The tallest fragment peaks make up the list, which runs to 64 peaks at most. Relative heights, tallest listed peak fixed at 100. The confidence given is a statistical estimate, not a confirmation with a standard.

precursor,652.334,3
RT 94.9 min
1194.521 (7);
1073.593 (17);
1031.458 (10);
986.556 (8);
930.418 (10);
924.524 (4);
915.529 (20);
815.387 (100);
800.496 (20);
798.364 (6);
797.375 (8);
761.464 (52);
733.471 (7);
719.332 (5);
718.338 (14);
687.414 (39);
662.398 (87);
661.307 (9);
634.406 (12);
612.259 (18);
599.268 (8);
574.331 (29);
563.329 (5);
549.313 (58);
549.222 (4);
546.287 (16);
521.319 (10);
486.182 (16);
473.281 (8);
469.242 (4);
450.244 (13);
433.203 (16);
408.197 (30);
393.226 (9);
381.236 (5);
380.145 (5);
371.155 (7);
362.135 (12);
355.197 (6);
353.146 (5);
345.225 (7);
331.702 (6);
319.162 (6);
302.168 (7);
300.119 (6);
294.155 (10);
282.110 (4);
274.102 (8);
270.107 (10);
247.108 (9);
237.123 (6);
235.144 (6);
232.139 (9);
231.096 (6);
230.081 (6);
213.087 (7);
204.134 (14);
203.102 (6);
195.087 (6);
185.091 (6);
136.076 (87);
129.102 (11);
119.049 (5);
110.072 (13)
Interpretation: HGVVGVLVYTDPGDINDGK [0.99]
Modified residues: none
Monoisotopic mass: 1953.9796 Da
Species: Mus musculus
Peaks accounted for:
y2	204.13
y3	319.16
y4	433.20
y5	546.29
y6	661.31
y7	718.34
y8	815.39
y8++	408.20
y9	930.42
y10	1031.46
y11	1194.52
b2	195.09
b3	294.16
b4	393.23
b5	450.24
b6	549.31
b7	662.40
b7++	331.70
b8	761.46
b8++	381.24
b9	924.52
y1-H2O	129.10
y8-H2O	797.38
y8-NH3	798.36
a6	521.32
a7	634.41
a8	733.47
internal-DP-CO	185.09
internal-DP	213.09
internal-DPG	270.11
internal-YTD-H2O	362.14
internal-TDPG	371.16
internal-YTD	380.15
internal-PGDIND	612.26
imm H	110.07
imm Y	136.08
Further peaks fit a co-eluting peptide: ETSADILTQIGR (2+, m/z 652.35): b2 231.10, y2 232.14, y3 345.23, y4 473.28, y5 574.33, y6 687.41, y7 800.50, y8 915.53, y9 986.56, y10 1073.59

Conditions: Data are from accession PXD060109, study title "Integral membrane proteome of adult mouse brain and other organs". Source species: Mus musculus. Conditions of this sample: genotype: wild type; material: intestine; extract: integral membrane fraction (carbonate-extracted); time: adult. Peptides were produced with trypsin as the protease.